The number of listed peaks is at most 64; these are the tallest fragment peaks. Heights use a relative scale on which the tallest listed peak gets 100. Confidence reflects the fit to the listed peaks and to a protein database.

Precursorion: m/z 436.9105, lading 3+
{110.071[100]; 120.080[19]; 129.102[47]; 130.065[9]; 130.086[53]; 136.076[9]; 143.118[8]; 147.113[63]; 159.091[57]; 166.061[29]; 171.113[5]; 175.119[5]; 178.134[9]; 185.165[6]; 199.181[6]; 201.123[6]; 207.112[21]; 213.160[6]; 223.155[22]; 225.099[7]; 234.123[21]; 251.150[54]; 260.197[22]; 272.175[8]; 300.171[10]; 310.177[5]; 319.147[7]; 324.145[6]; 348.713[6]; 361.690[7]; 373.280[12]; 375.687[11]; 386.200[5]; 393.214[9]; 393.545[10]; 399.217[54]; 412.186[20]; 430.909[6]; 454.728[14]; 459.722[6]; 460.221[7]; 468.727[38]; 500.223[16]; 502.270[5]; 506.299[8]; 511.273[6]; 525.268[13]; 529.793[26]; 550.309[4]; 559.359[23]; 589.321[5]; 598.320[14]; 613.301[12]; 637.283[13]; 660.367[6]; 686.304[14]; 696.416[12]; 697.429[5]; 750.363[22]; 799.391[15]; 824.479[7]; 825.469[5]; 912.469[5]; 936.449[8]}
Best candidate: LHSFQHWLIK (confidence 99%)
Monoisotopic mass: 1307.7139 Da; Precursor error: -3.2 ppm; Share of listed intensity explained: 72%; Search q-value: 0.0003; Precursor neutral mass: 1307.710 Da; Order taken from the database: S3-F4
Assigned peaks:
m/z 110.071: H immonium
m/z 120.080: F immonium
m/z 129.102: y(1)-H2O
m/z 130.086: y(1)-NH3
m/z 147.113: y(1)
m/z 159.091: W immonium
m/z 223.155: a(2)
m/z 225.099: int(HS)
m/z 234.123: b(4)-H2O²⁺
m/z 251.150: b(2)
m/z 260.197: y(2)
m/z 272.175: int(WL-CO)
m/z 300.171: int(WL)
m/z 324.145: int(HW)
m/z 348.713: y(5)²⁺
m/z 373.280: y(3)
m/z 375.687: b(6)²⁺
m/z 399.217: y(9)³⁺
m/z 430.909: precursor-H2O³⁺
m/z 459.722: b(7)-H2O²⁺
m/z 468.727: b(7)²⁺
m/z 500.223: int(HSFQ)
m/z 525.268: b(8)²⁺
m/z 529.793: y(8)²⁺
m/z 550.309: int(HWLI)
m/z 559.359: y(4)
m/z 589.321: y(9)-H2O²⁺
m/z 598.320: y(9)²⁺
m/z 696.416: y(5)
m/z 750.363: b(6)
m/z 824.479: y(6)
m/z 936.449: b(7)

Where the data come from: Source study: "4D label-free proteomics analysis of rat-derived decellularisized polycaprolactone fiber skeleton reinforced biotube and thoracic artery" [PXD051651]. Species of origin: Rattus norvegicus. Recorded for this sample: material: decellularized polycaprolactone fiber reinforced biotube. Proteins were proteolysed with trypsin. Acquired on Orbitrap Fusion with HCD.